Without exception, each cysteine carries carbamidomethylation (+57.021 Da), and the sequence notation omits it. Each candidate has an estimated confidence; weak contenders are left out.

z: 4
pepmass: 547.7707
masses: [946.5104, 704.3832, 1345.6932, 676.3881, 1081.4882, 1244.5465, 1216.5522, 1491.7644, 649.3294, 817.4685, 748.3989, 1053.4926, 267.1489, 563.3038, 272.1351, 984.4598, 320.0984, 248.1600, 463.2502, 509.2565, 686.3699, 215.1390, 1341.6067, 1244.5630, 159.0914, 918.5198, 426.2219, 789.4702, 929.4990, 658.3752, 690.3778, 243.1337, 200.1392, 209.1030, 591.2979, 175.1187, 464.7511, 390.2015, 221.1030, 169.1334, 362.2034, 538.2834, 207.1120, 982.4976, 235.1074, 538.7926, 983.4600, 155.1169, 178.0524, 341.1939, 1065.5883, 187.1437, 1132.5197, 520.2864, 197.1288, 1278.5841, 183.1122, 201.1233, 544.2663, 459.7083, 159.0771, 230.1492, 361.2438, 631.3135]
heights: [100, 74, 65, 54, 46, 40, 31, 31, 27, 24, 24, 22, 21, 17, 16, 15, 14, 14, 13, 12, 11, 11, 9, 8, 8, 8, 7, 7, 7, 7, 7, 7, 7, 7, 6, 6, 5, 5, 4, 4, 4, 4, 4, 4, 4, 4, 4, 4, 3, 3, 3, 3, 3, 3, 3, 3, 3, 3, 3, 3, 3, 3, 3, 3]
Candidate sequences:
1. AHEIWHSGYYPVVWTNTK, 99%
Mods: none | Error: -0.0 ppm | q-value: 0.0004 | Protein match: Trehalose utilisation (SAMN05444388_10434, A0A1M5M3B7) | Location: 218-235 | Precursor neutral mass: 2187.054 Da
Peaks accounted for:
1081.4882  b9
1244.5465  b10
1216.5522  a10
649.3294  y5
748.3989  y6
1053.4926  a9
248.1600  y2
463.2502  y4
1341.6067  b11
159.0914  W immonium
209.1030  b2
362.2034  y3
230.1492  y2-H2O
631.3135  y5-H2O

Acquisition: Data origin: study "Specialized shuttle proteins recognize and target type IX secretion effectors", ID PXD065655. The sample was taken from Flavobacterium johnsoniae. The sample: strain: CJ1827 (streptomycin-resistant derivative of ATCC 17061); material: cell lysate; medium: Casitone Yeast Extract (CYE); extract: anti-GFP co-immunoprecipitation after DSSO cross-linking. Digestion protease: trypsin. Which instrument? Q Exactive Plus. Note that fragments of known charge are reported as if singly charged.